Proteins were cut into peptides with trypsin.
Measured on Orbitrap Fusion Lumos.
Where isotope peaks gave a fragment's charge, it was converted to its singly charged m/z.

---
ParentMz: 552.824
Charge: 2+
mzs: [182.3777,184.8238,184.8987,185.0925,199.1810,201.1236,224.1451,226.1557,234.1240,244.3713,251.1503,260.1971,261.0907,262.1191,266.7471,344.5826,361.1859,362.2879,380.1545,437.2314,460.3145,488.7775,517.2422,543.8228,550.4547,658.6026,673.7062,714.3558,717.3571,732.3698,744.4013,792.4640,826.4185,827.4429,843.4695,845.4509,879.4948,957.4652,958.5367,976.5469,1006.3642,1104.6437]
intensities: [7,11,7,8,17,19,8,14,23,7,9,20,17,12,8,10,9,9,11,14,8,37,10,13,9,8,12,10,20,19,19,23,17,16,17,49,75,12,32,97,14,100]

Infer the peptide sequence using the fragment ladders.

The precursor is at m/z 552.824, its charge is 2+, and its neutral mass is 1103.633 Da.

y ions in order from the C-terminus, measured from water plus a proton (19.018):
y2 260.1971: +241.1793 = maybe K + L/I; order not shown
y4 460.3145: +200.1174 = maybe L/I + S, or T + V; order not shown
y? 792.4640: +332.1495 = a stretch that the mass alone does not identify
y? 879.4948: +87.0308 = S
y? 976.5469: +97.0521 = P
The last y ion falls 128.09 short of MH+, which corresponds to K

b series read N-terminus first; origin at a proton (1.007):
b2 226.1557: +225.1484 = maybe K + P; order not shown
b? 732.3698: +506.2141 = a stretch that the mass alone does not identify
b? 845.4509: +113.0811 = L/I
b? 958.5367: +113.0858 = L/I
What is left from the last b ion to MH+ less water: 128.09 = K

From b 732.3698, y 460.3145 and the neutral mass: 87.04 = S

Combined: KPS<gap 332.1495>SLLK. These steps give only the mass of each gap. Leu and Ile weigh the same, so both are written L.

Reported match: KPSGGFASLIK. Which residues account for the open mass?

Gap 332.1495 -> GGFA (332.148)
Its calculated mass is 1103.634 Da, and the precursor gives 1103.633.

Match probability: 99%
Assignments:
| m/z | ion |
|---|---|
| 260.1971 | y2+ |
| 460.3145 | y4+ |
| 792.4640 | y8+ |
| 879.4948 | y9+ |
| 976.5469 | y10+ |
| 488.7775 | y10++ |
| 226.1557 | b2+ |
| 732.3698 | b8+ |
| 845.4509 | b9+ |
| 958.5367 | b10+ |
| 714.3558 | b8-H2O+ |
| 827.4429 | b9-H2O+ |
| 543.8228 | precursor-H2O++ |
| 1104.6437 | precursor+ |
| 185.0925 | PS internal |
| 201.1236 | SL internal |
| 262.1191 | GGF internal |
| 517.2422 | PSGGFA internal |